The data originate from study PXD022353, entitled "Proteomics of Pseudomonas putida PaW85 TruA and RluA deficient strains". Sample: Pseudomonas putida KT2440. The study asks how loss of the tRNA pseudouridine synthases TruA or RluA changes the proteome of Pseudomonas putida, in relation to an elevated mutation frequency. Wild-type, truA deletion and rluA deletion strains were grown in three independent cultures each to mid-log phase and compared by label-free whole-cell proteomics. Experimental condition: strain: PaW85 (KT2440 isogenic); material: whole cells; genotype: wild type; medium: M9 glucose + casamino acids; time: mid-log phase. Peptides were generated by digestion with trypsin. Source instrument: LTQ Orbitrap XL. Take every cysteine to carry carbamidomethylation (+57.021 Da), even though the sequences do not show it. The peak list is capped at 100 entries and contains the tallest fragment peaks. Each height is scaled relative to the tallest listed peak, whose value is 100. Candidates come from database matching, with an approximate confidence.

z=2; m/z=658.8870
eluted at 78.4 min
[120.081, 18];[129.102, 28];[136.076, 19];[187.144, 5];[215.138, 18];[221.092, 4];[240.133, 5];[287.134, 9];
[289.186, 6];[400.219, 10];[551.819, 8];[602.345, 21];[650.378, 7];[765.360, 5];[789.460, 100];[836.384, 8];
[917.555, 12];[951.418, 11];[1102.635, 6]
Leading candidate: ITGQKPVVTFAR
Chance of being right: 90%
Mods: none; Molecular formula: C60H101N17O16; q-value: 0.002; Protein match: Large ribosomal subunit protein uL5 (rplE, Q88QM3); Protein positions: 60-71; Organism: Pseudomonas putida; Order not fixed by the main ion series: G3-Q4, P6-R12
What each peak is:
imm F	120.081
a2	187.144
b2	215.138
TGQ internal	287.134
b4	400.219
y10²⁺	551.819
y11²⁺	602.345
precursor-NH3²⁺	650.378
y7	789.460
y8	917.555
y10	1102.635